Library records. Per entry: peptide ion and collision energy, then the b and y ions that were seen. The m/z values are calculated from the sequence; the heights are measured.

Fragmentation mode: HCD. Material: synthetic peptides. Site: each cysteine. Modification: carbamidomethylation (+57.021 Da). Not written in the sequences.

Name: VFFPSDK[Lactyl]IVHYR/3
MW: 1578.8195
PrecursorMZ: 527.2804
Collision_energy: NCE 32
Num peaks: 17
175.119 100 y1
238.124 1 y3(2+)
247.144 55 b2
287.658 3 y4(2+)
394.213 17 b3
475.241 43 y3
491.265 10 b4
501.772 4 y7(2+)
545.288 19 y8(2+)
574.310 56 y4
578.297 7 b5
593.814 70 y9(2+)
667.349 67 y10(2+)
687.394 29 y5
887.510 22 y6
1002.537 16 y7
1089.569 31 y8

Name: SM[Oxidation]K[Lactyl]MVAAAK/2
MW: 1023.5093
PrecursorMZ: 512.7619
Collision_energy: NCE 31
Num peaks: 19
147.113 46 y1
218.150 37 y2
235.075 40 b2
289.187 32 y3
360.224 44 y4
368.672 3 b6(2+)
395.728 12 y7(2+)
435.191 37 b3
439.709 1 b8(2+)
459.293 41 y5
469.246 22 y8(2+)
566.231 9 b4
590.333 70 y6
665.300 4 b5
736.337 5 b6
790.449 100 y7
807.374 2 b7
878.411 2 b8
937.485 5 y8

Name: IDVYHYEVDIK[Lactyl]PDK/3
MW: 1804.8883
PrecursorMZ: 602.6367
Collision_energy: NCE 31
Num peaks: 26
147.113 72 y1
180.100 2 y3(2+)
229.118 47 b2
314.658 2 b5(2+)
328.187 4 b3
359.193 100 y3
394.213 7 y6(2+)
396.190 2 b6(2+)
443.748 1 y7(2+)
491.250 13 b4
559.309 36 y4
658.330 26 y10(2+)
672.393 15 y5
739.862 6 y11(2+)
787.420 36 y6
789.396 12 y12(2+)
791.372 12 b6
846.909 23 y13(2+)
886.488 17 y7
920.415 5 b7
1015.531 12 y8
1134.510 2 b9
1178.594 15 y9
1247.594 3 b10
1315.653 1 y10
1478.716 1 y11

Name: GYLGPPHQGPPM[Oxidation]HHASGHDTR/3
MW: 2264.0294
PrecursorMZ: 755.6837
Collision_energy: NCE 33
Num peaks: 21
175.119 5 y1
221.092 20 b2
276.167 100 y2
440.705 12 y8(2+)
509.234 4 y9(2+)
551.277 4 b11(2+)
585.274 5 y5
672.306 14 y6
679.805 8 y12(2+)
708.315 9 y13(2+)
743.343 29 y7
797.373 5 b15(2+)
840.874 8 y15(2+)
850.421 12 b8
880.402 20 y8
889.400 17 y16(2+)
937.927 10 y17(2+)
937.929 10 b18(2+)
966.438 13 y18(2+)
995.442 9 b19(2+)
1017.461 7 y9

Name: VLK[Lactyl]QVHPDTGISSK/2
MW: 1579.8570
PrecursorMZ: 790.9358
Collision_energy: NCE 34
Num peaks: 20
147.113 38 y1
213.160 21 b2
234.145 42 y2
321.177 71 y3
354.182 11 y7(2+)
413.276 65 b3
434.261 5 y4
491.282 10 y5
541.334 33 b4
592.330 39 y6
640.403 13 b5
707.357 14 y7
777.462 21 b6
804.410 100 y8
941.469 36 y9
989.541 5 b8
1040.537 15 y10
1147.611 5 b10
1168.596 9 y11
1260.695 4 b11

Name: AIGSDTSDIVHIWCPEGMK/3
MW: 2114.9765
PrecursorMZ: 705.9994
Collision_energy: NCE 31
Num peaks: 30
147.113 37 y1
185.128 60 b2
242.150 100 b3
278.153 7 y2
281.139 2 y5(2+)
329.182 10 b4
335.175 30 y3
361.154 17 y6(2+)
464.217 3 y4
561.270 20 y5
579.265 6 y9(2+)
632.289 2 b7
685.341 20 y11(2+)
698.349 16 b13(2+)
721.301 19 y6
742.855 1 y12(2+)
786.371 11 y13(2+)
826.891 4 b15(2+)
836.895 4 y14(2+)
860.400 7 b9
894.408 13 y15(2+)
907.380 23 y7
937.924 16 y16(2+)
959.468 1 b10
966.435 42 y17(2+)
1020.464 22 y8
1096.527 2 b11
1157.523 37 y9
1256.591 17 y10
1484.703 3 y12